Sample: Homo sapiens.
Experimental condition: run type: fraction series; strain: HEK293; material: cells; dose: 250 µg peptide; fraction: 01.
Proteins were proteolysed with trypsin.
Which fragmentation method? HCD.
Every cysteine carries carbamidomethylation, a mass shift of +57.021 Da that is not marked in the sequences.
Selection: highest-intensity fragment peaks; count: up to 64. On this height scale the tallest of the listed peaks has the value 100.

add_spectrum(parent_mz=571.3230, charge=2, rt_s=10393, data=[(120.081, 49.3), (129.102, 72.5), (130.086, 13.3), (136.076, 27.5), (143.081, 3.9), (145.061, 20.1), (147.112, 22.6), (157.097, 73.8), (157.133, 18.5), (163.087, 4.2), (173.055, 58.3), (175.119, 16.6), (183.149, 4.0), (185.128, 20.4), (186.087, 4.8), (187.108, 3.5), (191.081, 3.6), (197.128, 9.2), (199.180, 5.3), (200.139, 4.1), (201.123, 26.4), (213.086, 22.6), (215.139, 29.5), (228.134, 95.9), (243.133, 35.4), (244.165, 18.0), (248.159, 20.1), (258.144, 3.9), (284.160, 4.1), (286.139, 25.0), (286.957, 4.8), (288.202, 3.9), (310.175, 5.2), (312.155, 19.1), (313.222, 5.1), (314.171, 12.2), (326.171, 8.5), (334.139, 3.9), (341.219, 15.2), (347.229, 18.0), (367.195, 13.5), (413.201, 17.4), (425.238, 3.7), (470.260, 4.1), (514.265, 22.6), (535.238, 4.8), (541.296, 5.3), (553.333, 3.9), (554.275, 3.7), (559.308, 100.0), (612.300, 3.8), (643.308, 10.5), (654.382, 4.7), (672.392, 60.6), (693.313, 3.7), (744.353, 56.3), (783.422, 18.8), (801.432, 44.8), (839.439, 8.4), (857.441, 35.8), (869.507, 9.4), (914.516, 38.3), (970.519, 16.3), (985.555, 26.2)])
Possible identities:
1) [Carbamyl]-LALELPDVTK (0.99)
Mods: carbamylation on the N-terminus; Molecular formula: C51H88N12O17; Calculated monoisotopic mass: 1140.6390 Da; Cleavages seen: 8 of 9; Protein match: Regulator of microtubule dynamics protein 3 (RMDN3, Q96TC7); Neutral mass: 1140.631 Da
Fragment annotation:
| m/z | ion |
|---|---|
| 147.112 | y1 |
| 248.159 | y2 |
| 347.229 | y3 |
| 559.308 | y5 |
| 672.392 | y6 |
| 801.432 | y7 |
| 914.516 | y8 |
| 985.555 | y9 |
| 157.097 | b1 |
| 228.134 | b2 |
| 341.219 | b3 |
| 470.260 | b4 |
| 130.086 | y1-NH3 |
| 541.296 | y5-H2O |
| 654.382 | y6-H2O |
| 783.422 | y7-H2O |
| 129.102 | a1 |
| 200.139 | a2 |
| 313.222 | a3 |
| 157.133 | internal AL-CO |
| 185.128 | internal AL |
| 201.123 | internal VT |
| 213.086 | internal PD |
| 215.139 | internal LE-CO |
| 243.133 | internal LE |
| 312.155 | internal PDV |
| 314.171 | internal ALE |
| 326.171 | internal LPD |
| 413.201 | internal PDVT |
| 425.238 | internal LPDV |